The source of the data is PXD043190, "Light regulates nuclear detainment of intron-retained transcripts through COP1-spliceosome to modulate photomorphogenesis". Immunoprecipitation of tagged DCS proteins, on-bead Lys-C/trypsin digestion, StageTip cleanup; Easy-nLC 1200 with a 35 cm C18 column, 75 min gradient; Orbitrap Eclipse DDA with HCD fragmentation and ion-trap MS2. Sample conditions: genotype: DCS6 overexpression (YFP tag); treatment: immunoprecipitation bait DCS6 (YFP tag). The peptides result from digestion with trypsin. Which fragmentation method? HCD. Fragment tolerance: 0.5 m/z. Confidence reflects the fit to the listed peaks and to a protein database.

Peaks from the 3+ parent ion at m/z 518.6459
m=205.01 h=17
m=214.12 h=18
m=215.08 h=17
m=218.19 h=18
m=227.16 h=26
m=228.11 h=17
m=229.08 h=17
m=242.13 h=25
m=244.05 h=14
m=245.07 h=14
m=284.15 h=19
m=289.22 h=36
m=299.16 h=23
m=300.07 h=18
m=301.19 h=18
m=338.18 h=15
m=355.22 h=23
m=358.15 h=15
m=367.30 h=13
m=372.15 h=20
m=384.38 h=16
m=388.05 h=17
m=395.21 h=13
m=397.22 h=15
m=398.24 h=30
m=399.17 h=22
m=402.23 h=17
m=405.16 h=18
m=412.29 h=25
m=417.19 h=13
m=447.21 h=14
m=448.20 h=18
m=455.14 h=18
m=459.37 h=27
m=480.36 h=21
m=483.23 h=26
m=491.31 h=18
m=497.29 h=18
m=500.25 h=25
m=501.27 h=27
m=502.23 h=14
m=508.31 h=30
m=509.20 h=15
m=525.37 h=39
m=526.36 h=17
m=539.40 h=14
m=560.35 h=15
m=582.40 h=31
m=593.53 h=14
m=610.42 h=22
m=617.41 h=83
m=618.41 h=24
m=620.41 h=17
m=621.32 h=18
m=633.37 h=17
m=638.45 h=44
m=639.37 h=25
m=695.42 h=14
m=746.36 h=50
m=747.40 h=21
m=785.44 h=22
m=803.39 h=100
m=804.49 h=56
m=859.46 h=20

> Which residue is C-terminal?
Lysine [K].

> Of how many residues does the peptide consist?
16 residues in total.

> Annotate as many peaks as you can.
  218.19 y2
  289.22 y3
  459.37 y5
  560.35 y6
  617.41 y7
  746.36 y8
  803.39 y9
  242.13 b2
  355.22 b3
  525.37 b5
  638.45 b6
  633.37 b13 2+
  508.31 b5-NH3
  620.41 b6-H2O
  610.42 a6
  402.23 y4 or y9 2+
  526.36 b5 isotope
  618.41 y7 isotope
  747.40 y8 isotope
  804.49 y9 isotope

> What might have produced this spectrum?
QILLGLIGEGTGIAAK (prob. 99%)

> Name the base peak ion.
m/z 803.39 is due to y9, that is, the last 9 residues (GEGTGIAAK), charge 1+.

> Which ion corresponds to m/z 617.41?
m/z 617.41, ion y7, the last 7 residues (GTGIAAK), charge 1+.

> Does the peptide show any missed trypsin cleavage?
Missed sites: 0.